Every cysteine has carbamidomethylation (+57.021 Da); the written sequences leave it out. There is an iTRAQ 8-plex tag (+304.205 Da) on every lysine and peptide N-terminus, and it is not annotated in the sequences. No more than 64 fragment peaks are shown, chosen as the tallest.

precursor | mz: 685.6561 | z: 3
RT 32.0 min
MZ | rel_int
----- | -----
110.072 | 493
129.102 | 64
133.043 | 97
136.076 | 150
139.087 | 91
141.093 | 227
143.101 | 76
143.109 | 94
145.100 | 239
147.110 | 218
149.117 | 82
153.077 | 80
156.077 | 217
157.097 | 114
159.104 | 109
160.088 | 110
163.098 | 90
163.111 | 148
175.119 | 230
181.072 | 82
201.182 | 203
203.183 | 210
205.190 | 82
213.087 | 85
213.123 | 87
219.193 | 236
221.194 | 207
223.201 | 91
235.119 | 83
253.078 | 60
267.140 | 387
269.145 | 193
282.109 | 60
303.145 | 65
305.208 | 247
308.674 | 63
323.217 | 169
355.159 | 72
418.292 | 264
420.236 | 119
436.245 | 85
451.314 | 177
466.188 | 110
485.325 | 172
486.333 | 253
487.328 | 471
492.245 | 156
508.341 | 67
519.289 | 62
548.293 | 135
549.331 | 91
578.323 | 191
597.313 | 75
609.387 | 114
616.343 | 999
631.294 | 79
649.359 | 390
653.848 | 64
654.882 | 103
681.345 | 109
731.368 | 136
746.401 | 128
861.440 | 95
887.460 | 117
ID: LCAPDCM[+15.9949]GVDPGTSVR
Confidence: 0.98
Also possible: n/a
Mods: oxidation on M7; Theoretical neutral mass: 2053.9538 Da; Precursor error: -3.6 ppm; Intensity explained: 25%; Bond coverage: 9 of 15; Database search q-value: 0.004; Source protein: Chitin-binding type-2 domain-containing protein (C7M84_008580, A0A3R7PPG5); Protein positions: 22-37; Protein's organism: Penaeus vannamei; Precursor neutral mass: 2053.946 Da; Termini: one end was not made by the enzyme; Order not shown by the fragments: P4-D5, C6-M7, G8-V9, G12-V15
Ion assignments: 175.119 (y1); 519.289 (y5); 616.343 (y6); 308.674 (y6^2+); 731.368 (y7); 887.460 (y9); 418.292 (b1); 578.323 (b2); 649.359 (b3); 861.440 (b5); 133.043 (Imm-C(cam))

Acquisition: Sample source (organism): Penaeus vannamei. Shrimp (Penaeus vannamei) were injected with dsRNA against interferon regulatory factor (PvIRF) or control EGFP dsRNA, then infected with white spot syndrome virus 12 h later. Hepatopancreas was collected 12 h after infection, pooled into three subgroups per group, and profiled by iTRAQ quantitative proteomics. Sample conditions: material: hepatopancreas; treatment: white spot syndrome virus infection; time: 12 h post infection. Proteins were cut into peptides with trypsin. The mass spectrometer used for acquisition was Q Exactive HF.